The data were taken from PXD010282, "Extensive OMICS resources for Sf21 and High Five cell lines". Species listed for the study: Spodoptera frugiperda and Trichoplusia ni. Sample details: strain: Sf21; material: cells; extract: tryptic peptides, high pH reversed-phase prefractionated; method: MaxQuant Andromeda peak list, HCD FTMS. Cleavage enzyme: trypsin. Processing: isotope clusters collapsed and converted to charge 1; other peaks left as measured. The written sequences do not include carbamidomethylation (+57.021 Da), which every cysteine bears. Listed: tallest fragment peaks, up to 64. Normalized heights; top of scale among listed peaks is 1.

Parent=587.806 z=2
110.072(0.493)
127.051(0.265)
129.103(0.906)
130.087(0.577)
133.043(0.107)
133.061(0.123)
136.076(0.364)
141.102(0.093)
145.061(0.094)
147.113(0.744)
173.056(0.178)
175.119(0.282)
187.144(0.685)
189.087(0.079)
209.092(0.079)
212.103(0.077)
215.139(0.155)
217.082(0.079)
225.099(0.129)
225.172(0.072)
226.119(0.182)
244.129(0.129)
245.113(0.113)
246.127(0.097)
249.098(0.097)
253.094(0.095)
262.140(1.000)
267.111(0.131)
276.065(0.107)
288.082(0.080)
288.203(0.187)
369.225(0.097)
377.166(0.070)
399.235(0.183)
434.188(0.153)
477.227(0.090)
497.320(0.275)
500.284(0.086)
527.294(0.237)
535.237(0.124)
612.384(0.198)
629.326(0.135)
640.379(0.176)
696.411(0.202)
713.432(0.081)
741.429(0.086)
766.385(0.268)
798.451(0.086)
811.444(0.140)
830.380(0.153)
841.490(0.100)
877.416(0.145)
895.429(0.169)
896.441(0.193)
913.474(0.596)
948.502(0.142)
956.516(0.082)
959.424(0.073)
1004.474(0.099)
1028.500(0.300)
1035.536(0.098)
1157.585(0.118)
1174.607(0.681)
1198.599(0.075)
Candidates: {"RIEQLTGDDK": "high, 99%"}
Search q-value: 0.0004
Residues whose order the peaks leave open: R1-E3
Explained peaks:
129.103: y1-H2O
130.087: y1-NH3
147.113: y1
244.129: y2-H2O
245.113: y2-NH3
262.140: y2
288.082: internal-GDD
377.166: y3
399.235: b3
434.188: y4
527.294: b4
535.237: y5
612.384: a5
640.379: b5
713.432: a6
741.429: b6
798.451: b7
896.441: b8-NH3
913.474: b8
1028.500: b9
1174.607: precursor